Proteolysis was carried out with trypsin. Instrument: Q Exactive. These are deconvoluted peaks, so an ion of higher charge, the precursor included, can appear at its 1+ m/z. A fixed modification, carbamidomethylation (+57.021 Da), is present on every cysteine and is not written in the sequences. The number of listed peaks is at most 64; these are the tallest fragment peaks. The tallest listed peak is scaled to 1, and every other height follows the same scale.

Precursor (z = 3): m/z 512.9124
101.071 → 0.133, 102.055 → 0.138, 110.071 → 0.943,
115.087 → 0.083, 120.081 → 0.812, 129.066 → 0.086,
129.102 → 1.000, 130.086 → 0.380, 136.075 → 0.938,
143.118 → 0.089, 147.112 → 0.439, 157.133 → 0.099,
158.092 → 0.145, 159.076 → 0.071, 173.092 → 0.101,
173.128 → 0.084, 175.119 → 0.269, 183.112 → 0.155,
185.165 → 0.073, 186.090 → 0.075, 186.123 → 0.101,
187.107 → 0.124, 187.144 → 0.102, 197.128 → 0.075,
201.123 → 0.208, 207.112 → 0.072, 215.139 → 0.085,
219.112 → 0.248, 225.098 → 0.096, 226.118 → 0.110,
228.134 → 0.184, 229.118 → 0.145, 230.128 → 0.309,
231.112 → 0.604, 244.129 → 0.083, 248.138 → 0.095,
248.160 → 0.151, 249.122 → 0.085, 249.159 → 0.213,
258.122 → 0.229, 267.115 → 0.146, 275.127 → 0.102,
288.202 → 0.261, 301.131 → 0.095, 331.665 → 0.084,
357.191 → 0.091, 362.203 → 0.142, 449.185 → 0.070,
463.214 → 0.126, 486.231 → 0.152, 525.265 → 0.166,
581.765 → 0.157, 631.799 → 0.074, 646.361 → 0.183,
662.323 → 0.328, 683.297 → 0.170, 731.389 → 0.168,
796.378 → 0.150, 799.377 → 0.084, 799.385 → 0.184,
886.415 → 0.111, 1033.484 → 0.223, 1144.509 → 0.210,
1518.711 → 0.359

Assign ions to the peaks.
y1 (147.112); y2 (248.160); y3 (362.203); y4 (525.265); y5 (662.323); y5++ (331.665); y6 (799.385); y7 (886.415); y8 (1033.484); y9++ (581.765); y1-H2O (129.102); y1-NH3 (130.086); y3-NH3++ (173.092); y9-H2O (1144.509); b2-H2O (258.122); b3-H2O (357.191); b4-H2O (486.231); a1 (101.071); a2 (248.138); int VE-CO (201.123); int SH (225.098); int VE (229.118); int HH (275.127); int HY (301.131); int VEFS (463.214); immonium E (102.055); immonium H (110.071); immonium F (120.081); immonium Y (136.075)

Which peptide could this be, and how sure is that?
QFVEFSHHYNTK
Confidence in the match: 0.99
Next best: none

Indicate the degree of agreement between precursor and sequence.
m/z (calc) = 512.9125; error = -0.2 ppm.

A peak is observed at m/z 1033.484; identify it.
The ion observed at m/z 1033.484 is y8. It represents the last 8 residues (FSHHYNTK), charge 1+.